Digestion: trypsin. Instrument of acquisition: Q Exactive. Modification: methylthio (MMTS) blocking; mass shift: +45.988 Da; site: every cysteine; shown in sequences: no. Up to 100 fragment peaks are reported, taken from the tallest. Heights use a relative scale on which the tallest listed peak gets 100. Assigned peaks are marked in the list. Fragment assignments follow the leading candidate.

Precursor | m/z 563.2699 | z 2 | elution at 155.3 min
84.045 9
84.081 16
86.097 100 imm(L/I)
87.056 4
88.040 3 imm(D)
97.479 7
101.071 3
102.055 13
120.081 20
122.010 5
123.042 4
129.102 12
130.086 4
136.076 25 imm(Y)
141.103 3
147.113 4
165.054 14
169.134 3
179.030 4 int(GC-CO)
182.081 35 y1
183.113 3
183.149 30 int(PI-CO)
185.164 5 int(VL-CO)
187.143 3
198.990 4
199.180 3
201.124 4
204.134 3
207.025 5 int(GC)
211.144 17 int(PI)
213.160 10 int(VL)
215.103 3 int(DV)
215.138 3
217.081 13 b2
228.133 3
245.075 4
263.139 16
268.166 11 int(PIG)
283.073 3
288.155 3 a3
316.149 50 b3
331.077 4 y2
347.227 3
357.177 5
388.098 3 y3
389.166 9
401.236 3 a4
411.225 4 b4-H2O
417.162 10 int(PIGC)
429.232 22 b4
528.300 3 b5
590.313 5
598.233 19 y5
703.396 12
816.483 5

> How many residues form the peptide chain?
Residues: 10.

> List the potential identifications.
TDVLVPIGCY - very high, 99%

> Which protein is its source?
1,3-beta-glucan synthase component FKS1 (FKS1, P38631), residues 1337 to 1346.

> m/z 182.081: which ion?
The identity of the m/z 182.081 peak is y1: the last residue (Y), charge 1+.